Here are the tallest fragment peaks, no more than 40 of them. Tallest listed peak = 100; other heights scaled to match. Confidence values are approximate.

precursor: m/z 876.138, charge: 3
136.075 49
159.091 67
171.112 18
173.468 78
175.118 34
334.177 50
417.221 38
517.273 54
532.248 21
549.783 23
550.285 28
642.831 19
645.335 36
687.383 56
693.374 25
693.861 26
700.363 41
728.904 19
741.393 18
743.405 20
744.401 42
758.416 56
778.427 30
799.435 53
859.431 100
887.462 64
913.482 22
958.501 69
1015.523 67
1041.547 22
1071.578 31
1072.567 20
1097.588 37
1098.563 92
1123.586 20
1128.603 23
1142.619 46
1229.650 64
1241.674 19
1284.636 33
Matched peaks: {"imm. Y": 136.08, "b2": 171.11, "y1": 175.12, "b3": 334.18, "y3": 417.22, "y4": 532.25, "y5": 645.34, "b13²⁺": 693.37, "y6": 744.40, "b15²⁺": 778.43, "y14²⁺": 799.44, "y7": 859.43, "y8": 958.50, "y9": 1071.58, "y20²⁺": 1097.59, "y10": 1142.62, "y11": 1241.67}
Interpretation: VAYVSFGPHAGK[+58.0055]LVAIVDVIDQNR, 65%
Observed mass: 2625.392 Da

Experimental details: In terms of species, the sample is from Homo sapiens. The digesting enzyme was trypsin. These spectra were measured on Orbitrap Fusion.